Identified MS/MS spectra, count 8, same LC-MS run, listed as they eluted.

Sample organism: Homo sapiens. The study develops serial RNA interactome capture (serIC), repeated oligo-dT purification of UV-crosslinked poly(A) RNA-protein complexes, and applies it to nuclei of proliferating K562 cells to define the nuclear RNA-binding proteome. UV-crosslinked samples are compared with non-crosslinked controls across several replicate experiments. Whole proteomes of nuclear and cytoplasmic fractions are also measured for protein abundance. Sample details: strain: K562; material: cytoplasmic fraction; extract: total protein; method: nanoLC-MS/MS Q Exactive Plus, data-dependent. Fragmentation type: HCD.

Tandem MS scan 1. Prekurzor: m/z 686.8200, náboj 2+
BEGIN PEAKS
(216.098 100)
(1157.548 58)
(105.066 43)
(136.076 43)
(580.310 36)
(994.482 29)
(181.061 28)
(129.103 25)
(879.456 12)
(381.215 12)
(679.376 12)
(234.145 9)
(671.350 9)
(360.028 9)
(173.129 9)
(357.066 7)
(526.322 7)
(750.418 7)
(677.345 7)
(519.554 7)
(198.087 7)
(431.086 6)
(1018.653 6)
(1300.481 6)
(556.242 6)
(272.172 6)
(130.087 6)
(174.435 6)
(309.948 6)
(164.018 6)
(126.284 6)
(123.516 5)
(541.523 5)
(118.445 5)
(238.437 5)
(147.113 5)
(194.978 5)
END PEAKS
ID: SQYDEAVAQFSK
Probability: 0.99
Bonds covered: 9 of 11 | Source protein: Nuclear autoantigenic sperm protein (NASP, P49321) | Measured neutral mass: 1371.625 Da
Ions assigned: y1-H2O = 129.103; y1-NH3 = 130.087; imm. Y = 136.076; y1 = 147.113; b2-H2O = 198.087; b2 = 216.098; y2 = 234.145; y3 = 381.215; y5 = 580.310; y6 = 679.376; y7 = 750.418; y8 = 879.456; y9 = 994.482; y10 = 1157.548

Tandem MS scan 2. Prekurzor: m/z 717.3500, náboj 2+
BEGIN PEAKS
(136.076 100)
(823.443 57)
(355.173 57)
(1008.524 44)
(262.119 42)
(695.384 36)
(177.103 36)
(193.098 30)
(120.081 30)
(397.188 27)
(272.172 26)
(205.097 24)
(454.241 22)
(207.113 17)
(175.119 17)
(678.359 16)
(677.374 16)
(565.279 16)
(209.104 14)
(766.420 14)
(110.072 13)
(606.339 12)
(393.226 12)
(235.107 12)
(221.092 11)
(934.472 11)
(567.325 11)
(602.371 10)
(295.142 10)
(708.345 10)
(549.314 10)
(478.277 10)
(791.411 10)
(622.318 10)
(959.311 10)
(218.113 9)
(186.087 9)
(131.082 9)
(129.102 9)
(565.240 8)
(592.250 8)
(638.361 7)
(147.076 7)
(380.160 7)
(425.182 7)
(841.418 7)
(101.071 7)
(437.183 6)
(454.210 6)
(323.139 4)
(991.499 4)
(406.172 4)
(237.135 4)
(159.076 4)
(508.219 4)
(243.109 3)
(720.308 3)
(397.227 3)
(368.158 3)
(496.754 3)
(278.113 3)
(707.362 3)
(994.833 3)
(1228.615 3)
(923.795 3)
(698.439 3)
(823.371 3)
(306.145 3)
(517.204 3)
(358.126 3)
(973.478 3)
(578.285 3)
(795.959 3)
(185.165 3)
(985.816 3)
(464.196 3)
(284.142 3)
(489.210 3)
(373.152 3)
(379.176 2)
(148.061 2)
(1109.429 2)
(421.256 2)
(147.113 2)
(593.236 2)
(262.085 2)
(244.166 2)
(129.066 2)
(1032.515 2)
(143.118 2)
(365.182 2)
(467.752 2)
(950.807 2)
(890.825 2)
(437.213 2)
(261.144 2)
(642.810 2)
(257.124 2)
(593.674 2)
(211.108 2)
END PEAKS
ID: GFGYGQGAGALVHAQ at M+1
Probability: 0.90
Bonds covered: 12 of 14 | Source protein: Cysteine and glycine-rich protein 2 (CSRP2, Q16527) | Measured neutral mass: 1432.685 Da (M+1 peak)
Ions assigned: imm. Q = 101.071; imm. H = 110.072; imm. F = 120.081; y1-H2O = 129.066; imm. Y = 136.076; y1 = 147.076; a2 = 177.103; internal-GQ = 186.087; internal-GY-CO = 193.098; b2 = 205.097; internal-HA = 209.104; y2 = 218.113; internal-GY = 221.092; internal-VH = 237.135; internal-GQG = 243.109; internal-QGA = 257.124; b3 = 262.119; internal-GYG = 278.113; y3 = 355.173; internal-FGY = 368.158; a4 = 397.188; internal-GYGQ = 406.172; internal-ALVH = 421.256; b4 = 425.182; y4-NH3 = 437.213; y4 = 454.241; b5-H2O = 464.196; y5 = 567.325; b6-H2O = 592.250; b6-NH3 = 593.236; y6 = 638.361; y7-NH3 = 678.359; y7 = 695.384; precursor-NH3^2 = 708.345; b8-H2O = 720.308; y8 = 766.420; y9 = 823.443; y10-NH3 = 934.472; y11-NH3 = 991.499; y11 = 1008.524; y13 = 1228.615

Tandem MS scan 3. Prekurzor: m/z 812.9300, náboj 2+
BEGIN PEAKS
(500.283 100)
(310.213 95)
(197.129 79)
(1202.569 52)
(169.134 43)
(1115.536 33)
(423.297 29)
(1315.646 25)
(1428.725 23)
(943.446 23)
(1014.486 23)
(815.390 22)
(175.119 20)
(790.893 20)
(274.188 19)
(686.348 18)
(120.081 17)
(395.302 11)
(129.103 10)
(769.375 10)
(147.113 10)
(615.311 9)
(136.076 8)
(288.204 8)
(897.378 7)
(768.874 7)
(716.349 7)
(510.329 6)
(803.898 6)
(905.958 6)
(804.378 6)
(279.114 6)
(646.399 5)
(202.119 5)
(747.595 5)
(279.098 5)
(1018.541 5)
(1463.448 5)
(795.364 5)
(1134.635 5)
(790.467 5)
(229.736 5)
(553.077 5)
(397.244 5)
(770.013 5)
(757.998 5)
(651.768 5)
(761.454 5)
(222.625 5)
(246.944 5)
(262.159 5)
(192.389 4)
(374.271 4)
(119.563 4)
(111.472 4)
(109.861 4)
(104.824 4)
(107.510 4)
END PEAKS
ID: PVLLSTAQEADPEVR
Probability: 0.99
Bonds covered: 12 of 14 | Source protein: Importin-4 (IPO4, Q8TEX9) | Measured neutral mass: 1623.845 Da
Ions assigned: a2 = 169.134; y1 = 175.119; b2 = 197.129; y2 = 274.188; b3 = 310.213; a4 = 395.302; b4 = 423.297; y4 = 500.283; b5 = 510.329; y5 = 615.311; y6 = 686.348; y7 = 815.390; y8 = 943.446; y9 = 1014.486; y10 = 1115.536; y11 = 1202.569; y12 = 1315.646; y13 = 1428.725

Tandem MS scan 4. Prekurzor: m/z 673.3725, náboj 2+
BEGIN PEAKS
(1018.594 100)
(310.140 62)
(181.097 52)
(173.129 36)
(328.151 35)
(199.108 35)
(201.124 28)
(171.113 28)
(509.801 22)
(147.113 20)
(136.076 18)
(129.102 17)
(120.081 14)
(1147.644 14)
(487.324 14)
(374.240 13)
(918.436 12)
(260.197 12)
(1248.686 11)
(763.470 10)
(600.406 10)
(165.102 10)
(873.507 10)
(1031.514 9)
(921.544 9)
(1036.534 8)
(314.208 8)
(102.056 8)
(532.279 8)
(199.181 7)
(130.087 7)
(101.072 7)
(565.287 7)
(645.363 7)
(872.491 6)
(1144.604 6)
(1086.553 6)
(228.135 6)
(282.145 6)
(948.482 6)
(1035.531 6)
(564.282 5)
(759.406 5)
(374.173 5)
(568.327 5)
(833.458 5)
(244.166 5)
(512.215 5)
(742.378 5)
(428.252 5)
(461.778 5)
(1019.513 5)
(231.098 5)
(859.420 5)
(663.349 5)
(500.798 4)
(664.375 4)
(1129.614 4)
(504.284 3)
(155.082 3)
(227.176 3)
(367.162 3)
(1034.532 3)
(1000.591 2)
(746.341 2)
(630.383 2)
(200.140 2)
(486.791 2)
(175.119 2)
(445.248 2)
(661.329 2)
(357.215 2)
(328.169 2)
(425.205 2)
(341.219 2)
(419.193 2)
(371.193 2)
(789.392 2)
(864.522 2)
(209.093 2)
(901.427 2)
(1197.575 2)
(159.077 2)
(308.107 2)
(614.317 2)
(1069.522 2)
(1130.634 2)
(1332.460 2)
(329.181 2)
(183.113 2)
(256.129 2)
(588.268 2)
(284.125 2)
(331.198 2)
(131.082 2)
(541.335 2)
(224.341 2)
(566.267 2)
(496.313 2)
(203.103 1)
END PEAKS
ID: PTEPGTYIINIK
Probability: 0.99
Bonds covered: 11 of 11 | Source protein: Filamin-C (FLNC, Q14315) | Measured neutral mass: 1344.730 Da
Ions assigned: imm. E = 102.056; y1-H2O = 129.102; y1-NH3 = 130.087; internal-GT-CO = 131.082; imm. Y = 136.076; y1 = 147.113; internal-PG = 155.082; internal-GT = 159.077; a2 = 171.113; b2-H2O = 181.097; b2 = 199.108; internal-II-CO = 199.181; internal-IN-CO = 200.140; internal-TE-CO = 203.103; internal-II = 227.176; internal-IN = 228.135; internal-TE = 231.098; internal-PGT = 256.129; y2 = 260.197; internal-EPG = 284.125; b3-H2O = 310.140; b3 = 328.151; internal-IIN = 341.219; y3-NH3 = 357.215; y3 = 374.240; internal-PGTY = 419.193; b4 = 425.205; y4 = 487.324; y9-H2O^2 = 500.798; internal-YIIN = 504.284; y9^2 = 509.801; internal-PGTYI = 532.279; y5 = 600.406; internal-PGTYII = 645.363; b7 = 746.341; y6 = 763.470; b8 = 859.420; y7 = 864.522; y8 = 921.544; y9-H2O = 1000.591; y9 = 1018.594; b10-NH3 = 1069.522; b10 = 1086.553; y10 = 1147.644; y11 = 1248.686

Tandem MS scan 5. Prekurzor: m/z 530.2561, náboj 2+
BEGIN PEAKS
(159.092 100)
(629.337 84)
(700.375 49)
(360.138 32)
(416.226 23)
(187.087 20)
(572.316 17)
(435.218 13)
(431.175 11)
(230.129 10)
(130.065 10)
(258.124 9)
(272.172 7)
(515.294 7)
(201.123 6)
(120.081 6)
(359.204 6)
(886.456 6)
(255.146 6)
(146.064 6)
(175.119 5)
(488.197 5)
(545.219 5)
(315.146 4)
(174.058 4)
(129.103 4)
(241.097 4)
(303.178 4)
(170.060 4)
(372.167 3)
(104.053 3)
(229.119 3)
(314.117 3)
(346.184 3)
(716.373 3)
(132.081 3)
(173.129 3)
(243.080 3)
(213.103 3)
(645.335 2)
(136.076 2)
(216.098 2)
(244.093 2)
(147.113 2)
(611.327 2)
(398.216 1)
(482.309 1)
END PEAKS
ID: [Acetyl]-MWAGGVGSPR
Probability: 0.99
Bonds covered: 9 of 9 | Source protein: Signal-induced proliferation-associated protein 1 (SIPA1, Q96FS4) | Measured neutral mass: 1058.498 Da
Ions assigned: imm. M = 104.053; a1 = 146.064; imm. W = 159.092; b1 = 174.058; y1 = 175.119; internal-WA-CO = 230.129; y2-NH3 = 255.146; internal-WA = 258.124; y2 = 272.172; internal-WAG = 315.146; y3 = 359.204; b2 = 360.138; internal-WAGG = 372.167; y4-H2O = 398.216; y4 = 416.226; b3 = 431.175; y9-NH3^2 = 435.218; b4 = 488.197; y5 = 515.294; b5 = 545.219; y6 = 572.316; y7-H2O = 611.327; y7 = 629.337; y8 = 700.375; y9 = 886.456

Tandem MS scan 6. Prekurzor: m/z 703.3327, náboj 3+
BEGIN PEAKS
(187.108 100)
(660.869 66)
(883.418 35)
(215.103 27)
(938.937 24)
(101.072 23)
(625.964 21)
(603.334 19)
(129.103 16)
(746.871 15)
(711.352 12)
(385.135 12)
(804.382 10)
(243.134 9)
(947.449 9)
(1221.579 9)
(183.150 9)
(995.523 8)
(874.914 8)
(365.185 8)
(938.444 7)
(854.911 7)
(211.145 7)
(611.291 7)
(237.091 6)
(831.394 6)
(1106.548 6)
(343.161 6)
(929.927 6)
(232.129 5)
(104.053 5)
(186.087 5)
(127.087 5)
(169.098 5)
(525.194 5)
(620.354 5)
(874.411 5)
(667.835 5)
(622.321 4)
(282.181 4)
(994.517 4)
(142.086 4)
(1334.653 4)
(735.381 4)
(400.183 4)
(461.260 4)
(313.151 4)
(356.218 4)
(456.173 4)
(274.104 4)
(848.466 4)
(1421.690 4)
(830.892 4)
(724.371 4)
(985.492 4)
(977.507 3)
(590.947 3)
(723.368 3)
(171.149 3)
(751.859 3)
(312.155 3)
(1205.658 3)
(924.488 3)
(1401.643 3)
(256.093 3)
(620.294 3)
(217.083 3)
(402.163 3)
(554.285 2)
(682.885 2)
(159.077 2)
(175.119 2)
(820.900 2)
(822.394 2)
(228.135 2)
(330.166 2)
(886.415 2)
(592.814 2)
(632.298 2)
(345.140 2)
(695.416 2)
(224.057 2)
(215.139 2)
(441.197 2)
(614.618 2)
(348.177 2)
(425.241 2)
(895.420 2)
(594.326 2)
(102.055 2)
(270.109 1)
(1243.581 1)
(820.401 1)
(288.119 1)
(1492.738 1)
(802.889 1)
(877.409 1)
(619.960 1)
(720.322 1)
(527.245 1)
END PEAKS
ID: DVQGTDASLDEELDRVKMS
Probability: 0.99
Bonds covered: 15 of 18 | Source protein: Stomatin-like protein 2, mitochondrial (STOML2, Q9UJZ1) | Measured neutral mass: 2106.976 Da
Ions assigned: imm. Q = 101.072; imm. E = 102.055; imm. M = 104.053; internal-GT = 159.077; internal-QG = 186.087; a2 = 187.108; b2 = 215.103; internal-EL-CO = 215.139; internal-TD = 217.083; internal-VQ = 228.135; y2 = 237.091; internal-EL = 243.134; internal-GTD-H2O = 256.093; internal-TDA-H2O = 270.109; internal-GTD = 274.104; internal-TDA = 288.119; b3 = 343.161; internal-GTDA = 345.140; y3 = 365.185; b4 = 400.183; internal-QGTD = 402.163; y5-NH3 = 603.334; y10^2 = 611.291; y5 = 620.354; y11^2 = 667.835; y12^2 = 711.352; y6 = 735.381; y13^2 = 746.871; y14^2 = 804.382; y7 = 848.466; y15^2 = 854.911; y16-H2O^2 = 874.411; y16-H2O^2 isotope = 874.914; y16^2 = 883.418; y17-H2O^2 = 938.444; y17-NH3^2 = 938.937; y17^2 = 947.449; y8 = 977.507; y9 = 1106.548; y10 = 1221.579; y11 = 1334.653; y12 = 1421.690; y13 = 1492.738

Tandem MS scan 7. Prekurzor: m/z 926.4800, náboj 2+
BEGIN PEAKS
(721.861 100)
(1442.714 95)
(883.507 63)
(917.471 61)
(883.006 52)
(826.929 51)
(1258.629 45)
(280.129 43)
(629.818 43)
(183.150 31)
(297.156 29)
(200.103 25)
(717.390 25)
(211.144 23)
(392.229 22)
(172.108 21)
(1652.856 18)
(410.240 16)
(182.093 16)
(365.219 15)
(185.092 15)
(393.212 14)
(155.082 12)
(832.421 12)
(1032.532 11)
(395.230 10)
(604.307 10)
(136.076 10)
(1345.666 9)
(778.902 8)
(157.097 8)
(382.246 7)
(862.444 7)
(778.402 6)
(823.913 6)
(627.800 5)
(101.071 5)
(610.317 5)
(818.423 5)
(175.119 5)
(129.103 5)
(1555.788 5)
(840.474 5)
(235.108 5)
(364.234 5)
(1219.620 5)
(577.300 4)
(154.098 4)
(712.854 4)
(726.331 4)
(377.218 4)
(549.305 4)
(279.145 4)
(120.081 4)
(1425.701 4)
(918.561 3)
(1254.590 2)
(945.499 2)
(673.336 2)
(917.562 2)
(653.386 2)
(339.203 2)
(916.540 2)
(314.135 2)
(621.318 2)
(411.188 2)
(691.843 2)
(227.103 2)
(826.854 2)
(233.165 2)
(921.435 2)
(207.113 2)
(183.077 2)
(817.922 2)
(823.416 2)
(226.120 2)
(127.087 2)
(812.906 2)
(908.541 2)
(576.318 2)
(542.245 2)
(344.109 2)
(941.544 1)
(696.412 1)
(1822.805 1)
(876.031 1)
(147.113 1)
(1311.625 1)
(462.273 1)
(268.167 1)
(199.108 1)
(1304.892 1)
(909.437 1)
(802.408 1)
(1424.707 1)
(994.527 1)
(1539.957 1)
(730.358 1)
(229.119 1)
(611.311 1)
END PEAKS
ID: QAPLPSPESLDLGRSDGL
Probability: 0.99
Bonds covered: 11 of 17 | Source protein: Nuclear factor of activated T-cells, cytoplasmic 3 (NFATC3, Q12968) | Measured neutral mass: 1850.945 Da
Ions assigned: a1 = 101.071; internal-PS-CO = 157.097; a2 = 172.108; b2-H2O = 182.093; b2-NH3 = 183.077; internal-PL-CO = 183.150; internal-PS = 185.092; internal-PE-CO = 199.108; b2 = 200.103; internal-PL = 211.144; internal-PE = 227.103; internal-LD = 229.119; b3-H2O = 279.145; b3-NH3 = 280.129; b3 = 297.156; internal-SPE = 314.135; a4 = 382.246; b4-H2O = 392.229; b4-NH3 = 393.212; internal-PLPS = 395.230; b4 = 410.240; internal-PSPE = 411.188; internal-PESLD = 542.245; b6-H2O = 576.318; b6-NH3 = 577.300; y6 = 604.307; y12^2 = 629.818; y13^2 = 673.336; y14-H2O^2 = 712.854; y7 = 717.390; y14^2 = 721.861; y15^2 = 778.402; y15^2 isotope = 778.902; b8-H2O = 802.408; y16-H2O^2 = 817.922; y16-NH3^2 = 818.423; b16-H2O^2 = 823.416; b16-NH3^2 = 823.913; y16^2 = 826.929; y8 = 832.421; y17^2 = 862.444; precursor-H2O^2 = 917.471; y9 = 945.499; y10 = 1032.532; y12 = 1258.629; y13 = 1345.666; y14-H2O = 1424.707; y14 = 1442.714; y15 = 1555.788; y16 = 1652.856

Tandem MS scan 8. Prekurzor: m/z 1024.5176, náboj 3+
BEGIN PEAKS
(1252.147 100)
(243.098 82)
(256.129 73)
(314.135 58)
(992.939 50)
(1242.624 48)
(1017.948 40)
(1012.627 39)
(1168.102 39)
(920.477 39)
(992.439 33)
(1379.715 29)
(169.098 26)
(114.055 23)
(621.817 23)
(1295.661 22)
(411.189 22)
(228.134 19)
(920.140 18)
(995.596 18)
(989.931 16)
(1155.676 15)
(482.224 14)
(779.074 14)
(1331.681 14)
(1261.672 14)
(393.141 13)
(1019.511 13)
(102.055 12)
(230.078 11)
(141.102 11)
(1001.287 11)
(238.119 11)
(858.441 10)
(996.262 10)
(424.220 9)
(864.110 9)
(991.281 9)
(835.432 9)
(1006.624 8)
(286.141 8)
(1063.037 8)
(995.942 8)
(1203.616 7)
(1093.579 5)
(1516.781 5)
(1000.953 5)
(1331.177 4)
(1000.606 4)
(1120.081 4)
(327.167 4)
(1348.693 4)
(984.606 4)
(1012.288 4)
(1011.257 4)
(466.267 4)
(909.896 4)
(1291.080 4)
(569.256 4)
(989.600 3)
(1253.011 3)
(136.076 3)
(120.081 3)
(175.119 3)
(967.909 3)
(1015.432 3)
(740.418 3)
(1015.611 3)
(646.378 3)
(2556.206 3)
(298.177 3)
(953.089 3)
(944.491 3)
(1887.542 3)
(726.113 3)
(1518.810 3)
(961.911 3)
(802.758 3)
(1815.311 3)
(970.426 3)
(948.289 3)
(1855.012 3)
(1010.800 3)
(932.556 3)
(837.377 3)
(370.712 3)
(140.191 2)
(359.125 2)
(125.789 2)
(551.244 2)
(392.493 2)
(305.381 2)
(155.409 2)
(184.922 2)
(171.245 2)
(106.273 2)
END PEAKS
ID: [Acetyl]-AEAPASPAPLSPLEVELDPEFEPQSRPR
Probability: 0.90
Bonds covered: 13 of 27 | Measured neutral mass: 3070.531 Da
Ions assigned: imm. E = 102.055; b1 = 114.055; imm. F = 120.081; internal-AP-CO = 141.102; internal-AP = 169.098; y1 = 175.119; internal-PAS-H2O = 238.119; b2 = 243.098; internal-PAS = 256.129; a3 = 286.141; internal-PLS = 298.177; b3 = 314.135; internal-APAS = 327.167; y6^2 = 370.712; b4 = 411.189; internal-PASPA = 424.220; internal-PAPLS = 466.267; b5 = 482.224; b6-H2O = 551.244; b6 = 569.256; y10^2 = 621.817; y6 = 740.418; y25^3 = 920.140; y25^3 isotope = 920.477; y17^2 = 1019.511; y18^2 = 1063.037; y20^2 = 1168.102; y21^2 = 1203.616; y10 = 1242.624; y22^2 = 1252.147; y23^2 = 1295.661; y24^2 = 1331.177; y25^2 = 1379.715